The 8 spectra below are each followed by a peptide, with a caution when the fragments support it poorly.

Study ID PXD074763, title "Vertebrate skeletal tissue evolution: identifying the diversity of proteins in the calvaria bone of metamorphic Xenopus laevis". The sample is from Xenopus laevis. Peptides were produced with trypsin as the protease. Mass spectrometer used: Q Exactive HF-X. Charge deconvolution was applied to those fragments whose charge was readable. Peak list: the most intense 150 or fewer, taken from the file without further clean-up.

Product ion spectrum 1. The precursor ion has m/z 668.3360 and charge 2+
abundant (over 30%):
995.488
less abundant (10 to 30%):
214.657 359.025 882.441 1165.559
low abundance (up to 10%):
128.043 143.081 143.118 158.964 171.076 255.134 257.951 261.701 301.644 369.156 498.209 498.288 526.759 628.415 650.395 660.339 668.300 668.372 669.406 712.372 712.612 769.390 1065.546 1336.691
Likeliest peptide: GIP(ox)GP(ox)P(ox)GPSGPAGAR (weak, 40%)
Neutral mass: 1334.657 Da
What each peak is:
* 143.081 = internal-P(ox)G-CO
* 143.118 = a2
* 171.076 = internal-P(ox)G
* 526.759 = y12++
* 712.372 = y8
* 769.390 = y9
* 882.441 = y10
* 995.488 = y11
* 1165.559 = y13

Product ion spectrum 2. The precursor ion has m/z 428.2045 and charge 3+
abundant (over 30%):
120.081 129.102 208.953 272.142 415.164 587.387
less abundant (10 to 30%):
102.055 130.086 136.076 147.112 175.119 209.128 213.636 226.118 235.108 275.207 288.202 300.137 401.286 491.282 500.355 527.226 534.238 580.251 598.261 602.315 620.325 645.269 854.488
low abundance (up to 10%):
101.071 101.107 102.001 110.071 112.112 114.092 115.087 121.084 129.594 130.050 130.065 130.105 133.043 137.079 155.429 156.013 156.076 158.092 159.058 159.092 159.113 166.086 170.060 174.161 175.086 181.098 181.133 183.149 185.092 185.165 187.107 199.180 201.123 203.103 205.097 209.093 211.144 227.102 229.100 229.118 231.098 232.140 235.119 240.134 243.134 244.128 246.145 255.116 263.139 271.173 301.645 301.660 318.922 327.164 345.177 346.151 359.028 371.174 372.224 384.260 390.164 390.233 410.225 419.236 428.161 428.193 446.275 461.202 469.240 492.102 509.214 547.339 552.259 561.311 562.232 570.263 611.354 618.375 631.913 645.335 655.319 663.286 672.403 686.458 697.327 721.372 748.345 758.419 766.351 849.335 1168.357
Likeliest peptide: (+26)-C(cam)LDFTETDKK (strong, 90%)
Bond coverage: 8 of 9 | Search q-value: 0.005 | Neutral mass: 1281.592 Da
What each peak is:
* 101.107 = immonium K
* 102.055 = immonium E
* 120.081 = immonium F
* 121.084 = immonium F isotope
* 129.102 = y1-H2O
* 129.594 = y2-NH3++
* 130.086 = y1-NH3
* 133.043 = immonium C(cam)
* 147.112 = y1
* 159.058 = a1
* 187.107 = y3-NH3++
* 201.123 = internal-LD-CO
* 203.103 = internal-TE-CO
* 229.118 = internal-LD
* 231.098 = internal-TE
* 244.128 = internal-DK
* 246.145 = y4++
* 272.142 = a2
* 275.207 = y2
* 300.137 = b2
* 301.660 = y5-H2O++
* 327.164 = internal-TDK-H2O
* 345.177 = internal-TDK
* 372.224 = y3-H2O
* 390.233 = y3
* 415.164 = b3
* 491.282 = y4
* 534.238 = a4
* 562.232 = b4
* 602.315 = y5-H2O
* 620.325 = y5
* 645.269 = b5-H2O
* 663.286 = b5
* 721.372 = y6

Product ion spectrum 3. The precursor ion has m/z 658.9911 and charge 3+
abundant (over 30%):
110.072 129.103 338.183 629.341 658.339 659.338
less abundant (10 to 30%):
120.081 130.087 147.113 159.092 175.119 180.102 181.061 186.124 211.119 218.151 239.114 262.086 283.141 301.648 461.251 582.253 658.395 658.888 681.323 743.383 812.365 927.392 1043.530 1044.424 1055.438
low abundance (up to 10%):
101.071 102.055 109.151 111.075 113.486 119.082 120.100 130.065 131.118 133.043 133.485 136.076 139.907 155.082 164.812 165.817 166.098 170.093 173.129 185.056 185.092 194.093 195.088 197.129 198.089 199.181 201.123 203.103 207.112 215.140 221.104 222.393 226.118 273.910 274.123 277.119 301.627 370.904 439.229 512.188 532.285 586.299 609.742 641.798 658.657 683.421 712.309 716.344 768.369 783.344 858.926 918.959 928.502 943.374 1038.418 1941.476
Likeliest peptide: HTTVFENTDGKNPAGWAK as its M+2 isotope (very strong, 98%)
Bond coverage: 11 of 17 | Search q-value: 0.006 | Neutral mass: 1973.951 Da (M+2 peak)
What each peak is:
* 102.055 = immonium E
* 110.072 = immonium H
* 111.075 = immonium H isotope
* 120.081 = immonium F
* 129.103 = y1-H2O
* 130.087 = y1-NH3
* 147.113 = y1
* 159.092 = immonium W
* 185.092 = internal-TT-H2O
* 186.124 = internal-GK
* 201.123 = y2-NH3
* 203.103 = internal-TT
* 211.119 = a2
* 218.151 = y2
* 221.104 = b2-H2O
* 226.118 = internal-PAG
* 239.114 = b2
* 277.119 = internal-FE
* 283.141 = internal-NPA
* 439.229 = b4
* 461.251 = y4
* 532.285 = y5
* 586.299 = b5
* 629.341 = y6
* 743.383 = y7
* 812.365 = b7-NH3
* 858.926 = y16-H2O++
* 928.502 = y9
* 1043.530 = y10

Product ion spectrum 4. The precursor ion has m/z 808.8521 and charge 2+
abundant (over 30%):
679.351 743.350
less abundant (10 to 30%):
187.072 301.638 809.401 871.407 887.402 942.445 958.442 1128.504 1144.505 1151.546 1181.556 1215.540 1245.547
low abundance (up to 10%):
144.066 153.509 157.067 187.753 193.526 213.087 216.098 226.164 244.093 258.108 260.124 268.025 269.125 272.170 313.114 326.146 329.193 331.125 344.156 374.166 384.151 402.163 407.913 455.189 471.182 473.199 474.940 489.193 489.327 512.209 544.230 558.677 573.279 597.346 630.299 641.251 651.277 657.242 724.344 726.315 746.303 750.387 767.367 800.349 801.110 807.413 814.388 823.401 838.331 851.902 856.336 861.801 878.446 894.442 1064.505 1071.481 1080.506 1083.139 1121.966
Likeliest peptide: GESGASGEAGAP(ox)GPM(ox)GPR (weak, 55%); or GESGASGEAGAP(ox)GP(ox)MGPR (very weak, 20%)
The doubt is over which residue is modified.
Neutral mass: 1615.690 Da
What each peak is, assuming the first:
* 187.072 = b2
* 216.098 = internal-SGA
* 258.108 = internal-GEA
* 272.170 = y2
* 313.114 = b4-H2O
* 329.193 = y3
* 331.125 = b4
* 374.166 = a5
* 384.151 = b5-H2O
* 402.163 = b5
* 471.182 = b6-H2O
* 489.193 = b6
* 573.279 = y5
* 630.299 = y6
* 657.242 = b8-H2O
* 679.351 = y7-CH4SO
* 726.315 = y7-NH3
* 743.350 = y7
* 746.303 = b9
* 750.387 = y8-CH4SO
* 800.349 = parent-NH3++
* 807.413 = y9-CH4SO
* 814.388 = y8
* 856.336 = b11-H2O
* 871.407 = y9
* 878.446 = y10-CH4SO
* 942.445 = y10
* 1064.505 = y12-CH4SO
* 1071.481 = y11
* 1128.504 = y12
* 1151.546 = y13-CH4SO
* 1215.540 = y13

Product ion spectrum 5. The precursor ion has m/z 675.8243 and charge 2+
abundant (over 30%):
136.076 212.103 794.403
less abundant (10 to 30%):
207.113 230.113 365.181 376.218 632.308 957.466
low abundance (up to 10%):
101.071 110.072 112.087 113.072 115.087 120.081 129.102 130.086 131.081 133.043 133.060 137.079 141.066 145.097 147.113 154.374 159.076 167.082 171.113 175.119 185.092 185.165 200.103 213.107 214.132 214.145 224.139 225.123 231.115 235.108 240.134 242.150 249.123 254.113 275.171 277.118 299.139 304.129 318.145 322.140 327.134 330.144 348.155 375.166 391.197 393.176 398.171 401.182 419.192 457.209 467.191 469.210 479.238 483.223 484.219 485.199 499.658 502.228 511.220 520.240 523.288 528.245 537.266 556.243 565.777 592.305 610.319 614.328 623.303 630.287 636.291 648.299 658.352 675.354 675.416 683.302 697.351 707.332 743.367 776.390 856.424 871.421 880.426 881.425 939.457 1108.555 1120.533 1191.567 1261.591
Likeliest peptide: ASAYYPSSFTQK as its M+1 isotope (very strong, 99%)
Bond coverage: 10 of 11 | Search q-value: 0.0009 | Neutral mass: 1349.634 Da (M+1 peak)
What each peak is:
* 101.071 = immonium Q
* 120.081 = immonium F
* 129.102 = y1-H2O
* 130.086 = y1-NH3
* 131.081 = a2
* 136.076 = immonium Y
* 137.079 = immonium Y isotope
* 141.066 = b2-H2O
* 147.113 = y1
* 159.076 = b2
* 167.082 = internal-PS-H2O
* 185.092 = internal-PS
* 207.113 = internal-AY-CO
* 212.103 = b3-H2O
* 213.107 = b3-H2O isotope
* 230.113 = b3
* 231.115 = b3 isotope
* 235.108 = internal-AY
* 249.123 = internal-FT
* 275.171 = y2
* 299.139 = internal-YY-CO
* 304.129 = internal-SAY-H2O
* 322.140 = internal-SAY
* 327.134 = internal-YY
* 330.144 = internal-YPS-H2O
* 348.155 = internal-YPS
* 365.181 = a4
* 375.166 = b4-H2O
* 376.218 = y3
* 393.176 = b4
* 398.171 = internal-AYY
* 419.192 = internal-PSSF
* 479.238 = y8++
* 485.199 = internal-SAYY
* 511.220 = internal-YYPS
* 520.240 = internal-PSSFT
* 523.288 = y4
* 528.245 = a5
* 556.243 = b5
* 592.305 = y5-H2O
* 610.319 = y5
* 648.299 = internal-PSSFTQ
* 697.351 = y6
* 776.390 = y7-H2O
* 794.403 = y7
* 939.457 = y8-H2O
* 957.466 = y8
* 1120.533 = y9
* 1191.567 = y10

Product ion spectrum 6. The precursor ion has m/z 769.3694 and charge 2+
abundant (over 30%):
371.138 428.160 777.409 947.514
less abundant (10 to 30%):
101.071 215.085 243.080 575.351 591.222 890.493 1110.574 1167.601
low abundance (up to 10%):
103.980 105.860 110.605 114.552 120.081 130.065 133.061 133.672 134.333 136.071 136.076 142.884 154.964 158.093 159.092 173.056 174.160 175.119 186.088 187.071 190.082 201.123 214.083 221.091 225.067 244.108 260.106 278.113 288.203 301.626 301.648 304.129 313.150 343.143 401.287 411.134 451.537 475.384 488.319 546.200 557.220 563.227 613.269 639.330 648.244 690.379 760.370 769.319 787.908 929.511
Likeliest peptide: C(pyrocam)VQGYGISDSSLLR (moderate, 75%)
Neutral mass: 1536.724 Da
What each peak is:
* 101.071 = immonium Q
* 136.076 = immonium Y
* 158.093 = y1-NH3
* 175.119 = y1
* 186.088 = internal-QG
* 201.123 = internal-IS
* 215.085 = a2
* 221.091 = internal-GY
* 225.067 = b2-H2O
* 243.080 = b2
* 278.113 = internal-GYG
* 288.203 = y2
* 343.143 = a3
* 371.138 = b3
* 401.287 = y3
* 411.134 = b4-NH3
* 428.160 = b4
* 488.319 = y4
* 563.227 = a5
* 575.351 = y5
* 591.222 = b5
* 639.330 = y12-H2O++
* 648.244 = b6
* 690.379 = y6
* 760.370 = parent-H2O++
* 777.409 = y7
* 890.493 = y8
* 929.511 = y9-H2O
* 947.514 = y9
* 1110.574 = y10
* 1167.601 = y11

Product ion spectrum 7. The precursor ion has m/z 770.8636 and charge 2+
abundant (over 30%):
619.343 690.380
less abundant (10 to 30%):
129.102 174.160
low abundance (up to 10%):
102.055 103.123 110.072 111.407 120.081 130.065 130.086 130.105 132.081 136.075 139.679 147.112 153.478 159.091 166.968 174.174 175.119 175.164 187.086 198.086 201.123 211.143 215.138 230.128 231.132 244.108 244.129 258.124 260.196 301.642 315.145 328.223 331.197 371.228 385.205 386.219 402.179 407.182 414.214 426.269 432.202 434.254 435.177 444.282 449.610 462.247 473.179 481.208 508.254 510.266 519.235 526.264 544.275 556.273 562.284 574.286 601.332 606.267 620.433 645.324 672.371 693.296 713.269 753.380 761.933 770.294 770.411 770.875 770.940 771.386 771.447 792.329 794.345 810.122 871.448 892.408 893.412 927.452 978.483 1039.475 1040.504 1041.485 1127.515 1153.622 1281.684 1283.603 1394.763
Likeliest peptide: AWGVSFVTSSSPC(cam)R (strong, 90%)
Bond coverage: 10 of 13 | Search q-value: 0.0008 | Neutral mass: 1539.713 Da
What each peak is:
* 120.081 = immonium F
* 159.091 = immonium W
* 175.119 = y1
* 230.128 = a2
* 231.132 = a2 isotope
* 258.124 = b2
* 315.145 = b3
* 386.219 = a4
* 414.214 = b4
* 432.202 = y3
* 519.235 = y4
* 606.267 = y5
* 693.296 = y6
* 794.345 = y7
* 893.412 = y8
* 1127.515 = y10
* 1283.603 = y12

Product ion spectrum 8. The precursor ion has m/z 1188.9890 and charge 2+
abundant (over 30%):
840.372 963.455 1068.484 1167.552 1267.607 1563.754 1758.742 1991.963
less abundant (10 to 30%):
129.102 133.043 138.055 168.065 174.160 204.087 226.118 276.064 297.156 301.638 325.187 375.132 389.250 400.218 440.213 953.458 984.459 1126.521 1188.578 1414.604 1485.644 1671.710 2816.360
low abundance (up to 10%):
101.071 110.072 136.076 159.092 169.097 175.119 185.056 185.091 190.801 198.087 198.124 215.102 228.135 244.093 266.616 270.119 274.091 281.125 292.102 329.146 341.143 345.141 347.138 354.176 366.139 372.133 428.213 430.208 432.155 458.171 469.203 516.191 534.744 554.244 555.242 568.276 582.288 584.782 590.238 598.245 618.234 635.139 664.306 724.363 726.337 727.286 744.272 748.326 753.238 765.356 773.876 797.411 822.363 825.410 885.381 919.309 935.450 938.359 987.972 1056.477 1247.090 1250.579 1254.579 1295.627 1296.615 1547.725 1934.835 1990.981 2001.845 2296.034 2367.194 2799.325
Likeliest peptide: C(cam)DVGWSGEAC(cam)QYPTTC(cam)DLTR as its M+1 isotope (very strong, 99%)
Bond coverage: 14 of 19 | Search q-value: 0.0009 | Neutral mass: 2375.963 Da (M+1 peak)
What each peak is:
* 101.071 = immonium Q
* 133.043 = a1
* 136.076 = immonium Y
* 159.092 = immonium W
* 175.119 = y1
* 276.064 = b2
* 345.141 = internal-SGEA
* 347.138 = a3
* 375.132 = b3
* 389.250 = y3
* 430.208 = internal-VGWS
* 432.155 = b4
* 590.238 = a5
* 618.234 = b5
* 664.306 = y5
* 744.272 = b7-H2O
* 748.326 = y6-NH3
* 765.356 = y6
* 963.455 = y8
* 1126.521 = y9
* 1254.579 = y10
* 1414.604 = y11
* 1485.644 = y12
* 1671.710 = y14
* 1758.742 = y15
* 2001.845 = y17